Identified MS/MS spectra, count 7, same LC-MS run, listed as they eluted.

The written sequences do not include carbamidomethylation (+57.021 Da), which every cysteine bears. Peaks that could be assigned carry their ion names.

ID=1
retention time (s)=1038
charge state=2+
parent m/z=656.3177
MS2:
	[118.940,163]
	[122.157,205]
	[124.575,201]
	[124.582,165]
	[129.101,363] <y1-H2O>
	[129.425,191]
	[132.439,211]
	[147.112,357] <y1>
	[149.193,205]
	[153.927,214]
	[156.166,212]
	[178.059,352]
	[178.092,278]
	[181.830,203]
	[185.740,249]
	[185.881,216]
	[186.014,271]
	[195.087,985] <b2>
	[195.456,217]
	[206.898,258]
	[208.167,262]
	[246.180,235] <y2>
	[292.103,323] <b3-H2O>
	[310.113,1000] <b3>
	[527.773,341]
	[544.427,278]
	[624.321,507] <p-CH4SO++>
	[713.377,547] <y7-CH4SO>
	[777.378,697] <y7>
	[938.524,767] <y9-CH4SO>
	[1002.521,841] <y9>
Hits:
* GHDPKPEGTM(+15.99)VK, probability 0.90
Theoretical neutral mass: 1310.6289 Da | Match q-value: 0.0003

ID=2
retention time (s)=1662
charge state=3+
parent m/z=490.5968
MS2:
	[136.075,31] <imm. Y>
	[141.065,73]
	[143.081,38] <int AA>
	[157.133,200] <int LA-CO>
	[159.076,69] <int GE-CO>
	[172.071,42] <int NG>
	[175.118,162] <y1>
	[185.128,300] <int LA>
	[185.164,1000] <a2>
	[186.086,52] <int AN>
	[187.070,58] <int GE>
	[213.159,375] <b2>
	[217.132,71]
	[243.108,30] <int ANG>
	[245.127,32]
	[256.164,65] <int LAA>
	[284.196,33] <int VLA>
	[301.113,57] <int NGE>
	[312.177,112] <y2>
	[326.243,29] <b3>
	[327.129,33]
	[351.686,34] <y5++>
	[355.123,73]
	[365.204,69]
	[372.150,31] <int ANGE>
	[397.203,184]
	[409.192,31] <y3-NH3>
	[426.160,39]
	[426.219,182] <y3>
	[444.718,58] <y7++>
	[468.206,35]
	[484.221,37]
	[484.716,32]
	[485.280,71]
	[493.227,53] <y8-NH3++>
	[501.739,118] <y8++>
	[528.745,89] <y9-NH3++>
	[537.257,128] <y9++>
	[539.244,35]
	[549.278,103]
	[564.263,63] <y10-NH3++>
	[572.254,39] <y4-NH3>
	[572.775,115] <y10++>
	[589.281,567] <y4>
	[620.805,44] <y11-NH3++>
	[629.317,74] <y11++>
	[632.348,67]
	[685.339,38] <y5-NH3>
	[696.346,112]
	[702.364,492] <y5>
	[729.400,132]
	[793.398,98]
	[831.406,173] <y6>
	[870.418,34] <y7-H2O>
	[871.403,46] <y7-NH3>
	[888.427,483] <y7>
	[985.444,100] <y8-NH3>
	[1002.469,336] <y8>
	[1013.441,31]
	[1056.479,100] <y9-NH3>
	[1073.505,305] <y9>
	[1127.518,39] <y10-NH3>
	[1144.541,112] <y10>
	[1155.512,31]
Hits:
* LVLAANGEIYNHR, probability 0.99
Theoretical neutral mass: 1468.7787 Da | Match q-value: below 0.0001

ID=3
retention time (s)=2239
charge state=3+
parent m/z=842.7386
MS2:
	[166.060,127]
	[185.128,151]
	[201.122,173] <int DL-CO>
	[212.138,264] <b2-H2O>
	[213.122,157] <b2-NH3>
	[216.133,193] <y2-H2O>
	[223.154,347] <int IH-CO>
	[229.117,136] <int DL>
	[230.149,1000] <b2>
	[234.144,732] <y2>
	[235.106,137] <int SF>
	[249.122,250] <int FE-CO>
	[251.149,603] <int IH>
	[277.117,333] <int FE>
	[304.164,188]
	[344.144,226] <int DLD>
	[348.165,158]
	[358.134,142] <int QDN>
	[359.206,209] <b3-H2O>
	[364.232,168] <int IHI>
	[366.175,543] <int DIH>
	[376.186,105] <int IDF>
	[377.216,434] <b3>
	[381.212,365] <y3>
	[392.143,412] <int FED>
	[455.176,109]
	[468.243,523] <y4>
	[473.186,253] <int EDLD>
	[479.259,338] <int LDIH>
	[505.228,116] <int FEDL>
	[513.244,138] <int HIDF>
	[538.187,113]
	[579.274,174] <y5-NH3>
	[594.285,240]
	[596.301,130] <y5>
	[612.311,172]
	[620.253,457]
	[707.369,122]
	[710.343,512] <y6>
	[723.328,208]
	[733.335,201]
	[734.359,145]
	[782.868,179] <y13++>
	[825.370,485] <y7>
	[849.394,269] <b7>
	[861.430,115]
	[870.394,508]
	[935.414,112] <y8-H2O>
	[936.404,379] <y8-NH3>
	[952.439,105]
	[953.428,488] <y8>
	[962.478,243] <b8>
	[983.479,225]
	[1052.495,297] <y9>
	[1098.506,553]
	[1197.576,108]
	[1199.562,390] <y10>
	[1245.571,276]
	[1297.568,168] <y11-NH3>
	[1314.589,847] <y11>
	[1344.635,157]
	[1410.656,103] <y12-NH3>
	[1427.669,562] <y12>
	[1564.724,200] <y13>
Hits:
* TKFEDLDIHIDFVQDNQSFSK, probability 0.99
Theoretical neutral mass: 2525.2074 Da | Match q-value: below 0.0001

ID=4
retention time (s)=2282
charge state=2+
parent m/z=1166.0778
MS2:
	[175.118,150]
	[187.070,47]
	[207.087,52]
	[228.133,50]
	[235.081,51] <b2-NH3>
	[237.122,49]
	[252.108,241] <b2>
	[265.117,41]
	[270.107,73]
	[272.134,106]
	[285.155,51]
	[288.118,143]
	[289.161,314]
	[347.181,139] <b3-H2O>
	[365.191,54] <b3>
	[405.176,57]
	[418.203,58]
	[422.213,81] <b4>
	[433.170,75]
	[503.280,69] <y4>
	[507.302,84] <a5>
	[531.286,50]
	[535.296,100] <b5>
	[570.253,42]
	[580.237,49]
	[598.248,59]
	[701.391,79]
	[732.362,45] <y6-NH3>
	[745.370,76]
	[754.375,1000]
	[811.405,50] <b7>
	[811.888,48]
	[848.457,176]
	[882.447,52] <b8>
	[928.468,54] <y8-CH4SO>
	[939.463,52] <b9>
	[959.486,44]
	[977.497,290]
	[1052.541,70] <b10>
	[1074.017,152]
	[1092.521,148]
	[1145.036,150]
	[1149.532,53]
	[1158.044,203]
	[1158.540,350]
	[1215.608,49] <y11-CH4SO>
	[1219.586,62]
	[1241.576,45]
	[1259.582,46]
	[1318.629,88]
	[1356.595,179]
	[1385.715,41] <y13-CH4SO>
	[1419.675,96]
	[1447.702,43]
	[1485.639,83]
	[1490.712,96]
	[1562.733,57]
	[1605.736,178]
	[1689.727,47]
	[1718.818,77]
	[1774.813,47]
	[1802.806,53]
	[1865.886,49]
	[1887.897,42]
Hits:
* HNLGIFEAGISTVNEM(+15.99)VNLEK, probability 0.90
Theoretical neutral mass: 2330.1576 Da | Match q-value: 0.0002
Probably mixed in: GETYFIDATSRDEFGLIENR (2+), giving 175.118 -> y1 | 187.070 -> b2 | 288.118 -> b3 | 289.161 -> y2 | 418.203 -> y3 | 531.286 -> y4 | 598.248 -> b5 | 701.391 -> y6 | 848.457 -> y7 | 977.497 -> y8 | 1092.521 -> y9 | 1241.576 -> b11 | 1356.595 -> b12 | 1485.639 -> b13 | 1689.727 -> b15 | 1802.806 -> b16

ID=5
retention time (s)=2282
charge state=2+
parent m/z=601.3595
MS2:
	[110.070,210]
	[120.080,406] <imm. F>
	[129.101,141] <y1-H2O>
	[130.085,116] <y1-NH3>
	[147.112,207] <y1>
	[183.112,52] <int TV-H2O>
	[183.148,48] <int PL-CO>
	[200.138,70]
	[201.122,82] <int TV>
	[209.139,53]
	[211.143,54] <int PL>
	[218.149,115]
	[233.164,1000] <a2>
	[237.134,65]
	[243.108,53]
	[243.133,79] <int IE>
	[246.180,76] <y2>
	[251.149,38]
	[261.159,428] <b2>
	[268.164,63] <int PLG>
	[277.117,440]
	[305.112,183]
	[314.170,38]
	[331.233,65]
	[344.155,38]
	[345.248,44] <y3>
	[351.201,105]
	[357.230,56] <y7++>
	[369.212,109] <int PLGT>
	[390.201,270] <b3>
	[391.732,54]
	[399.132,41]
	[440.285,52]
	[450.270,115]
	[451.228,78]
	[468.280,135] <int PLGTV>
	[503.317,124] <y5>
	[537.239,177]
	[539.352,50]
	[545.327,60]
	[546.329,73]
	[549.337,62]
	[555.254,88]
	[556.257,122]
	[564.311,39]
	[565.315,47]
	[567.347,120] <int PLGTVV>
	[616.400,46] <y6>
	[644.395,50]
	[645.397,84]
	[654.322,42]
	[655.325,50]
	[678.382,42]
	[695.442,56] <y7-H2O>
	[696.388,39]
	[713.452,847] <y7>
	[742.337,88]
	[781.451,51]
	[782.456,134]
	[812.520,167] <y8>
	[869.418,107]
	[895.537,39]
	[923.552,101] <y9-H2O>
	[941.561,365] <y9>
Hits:
* FIEVPLGTVVK, probability 0.99
Theoretical neutral mass: 1200.7118 Da | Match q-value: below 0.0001

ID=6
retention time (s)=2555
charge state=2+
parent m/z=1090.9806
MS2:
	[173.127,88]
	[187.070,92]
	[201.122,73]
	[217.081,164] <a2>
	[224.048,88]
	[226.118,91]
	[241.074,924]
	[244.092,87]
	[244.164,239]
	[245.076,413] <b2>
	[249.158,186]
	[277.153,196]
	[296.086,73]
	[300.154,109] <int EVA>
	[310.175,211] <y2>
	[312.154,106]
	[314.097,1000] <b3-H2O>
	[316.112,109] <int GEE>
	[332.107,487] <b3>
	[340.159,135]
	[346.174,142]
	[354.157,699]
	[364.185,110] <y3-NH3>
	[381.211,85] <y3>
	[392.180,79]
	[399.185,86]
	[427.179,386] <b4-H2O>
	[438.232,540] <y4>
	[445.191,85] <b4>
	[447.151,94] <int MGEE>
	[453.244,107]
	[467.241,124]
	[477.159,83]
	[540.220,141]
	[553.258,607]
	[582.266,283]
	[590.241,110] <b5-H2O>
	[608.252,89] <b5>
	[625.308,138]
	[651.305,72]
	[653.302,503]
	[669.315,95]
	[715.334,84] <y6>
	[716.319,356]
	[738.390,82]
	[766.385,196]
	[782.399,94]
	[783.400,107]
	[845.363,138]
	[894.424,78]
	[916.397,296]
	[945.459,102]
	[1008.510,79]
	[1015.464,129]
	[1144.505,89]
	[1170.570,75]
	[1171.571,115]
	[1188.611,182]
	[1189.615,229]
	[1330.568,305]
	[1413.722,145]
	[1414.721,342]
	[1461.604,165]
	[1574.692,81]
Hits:
* DESIYLMGEEVAEYNGAYK, probability 0.90
Theoretical neutral mass: 2179.9620 Da | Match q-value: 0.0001

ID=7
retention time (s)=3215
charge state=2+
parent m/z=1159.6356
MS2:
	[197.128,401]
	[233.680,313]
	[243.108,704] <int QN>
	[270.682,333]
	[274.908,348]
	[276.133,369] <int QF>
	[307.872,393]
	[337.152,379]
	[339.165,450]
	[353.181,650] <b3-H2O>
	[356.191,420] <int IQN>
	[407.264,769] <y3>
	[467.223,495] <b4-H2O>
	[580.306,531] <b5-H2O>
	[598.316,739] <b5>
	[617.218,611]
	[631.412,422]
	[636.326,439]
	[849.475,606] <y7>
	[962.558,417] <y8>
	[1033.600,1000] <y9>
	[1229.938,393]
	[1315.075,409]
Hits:
* EIQNLFEANLIALSNLQFIK, probability 0.90
Theoretical neutral mass: 2317.2682 Da | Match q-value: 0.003

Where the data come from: Origin (species): Flavobacterium johnsoniae UW101. Sample details: strain: UW101; material: soluble fraction; extract: SDS-PAGE gel bands, trypsin digest. Peptides were generated by digestion with trypsin. The instrument used was Orbitrap Fusion Lumos.